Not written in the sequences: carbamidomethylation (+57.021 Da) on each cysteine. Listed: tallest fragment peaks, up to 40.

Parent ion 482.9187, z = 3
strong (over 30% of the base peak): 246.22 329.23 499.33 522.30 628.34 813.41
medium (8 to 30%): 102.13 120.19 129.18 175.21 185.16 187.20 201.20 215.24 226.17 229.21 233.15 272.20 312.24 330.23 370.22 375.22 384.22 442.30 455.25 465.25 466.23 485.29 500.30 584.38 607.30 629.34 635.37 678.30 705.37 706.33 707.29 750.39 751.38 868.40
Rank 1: SPMYAGVIEGIGPR (prob. 99%)
Modified residues: none | Chemical formula: C64H103N17O19S | Calculated mass: 1445.7337 Da | Mass error: +0.4 ppm | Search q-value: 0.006 | Neutral mass: 1445.734 Da | Residues the ladder does not order: S1-P2, M3-G6
Annotated peaks:
175.21 y1
272.20 y2
329.23 y3
442.30 y4
499.33 y5
628.34 y6
185.16 b2
607.30 b6
706.33 b7
312.24 y3-NH3
522.30 a5
500.30 y5 isotope
629.34 y6 isotope
707.29 b7 isotope

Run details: Sample details: organism: Salmonella enterica serovar Typhimurium; material: cells; medium: M9CA medium with glucose. Peptides were generated by digestion with trypsin. Instrument | Orbitrap Fusion Lumos. Fragments were measured at unit resolution, so match them within 0.5 m/z.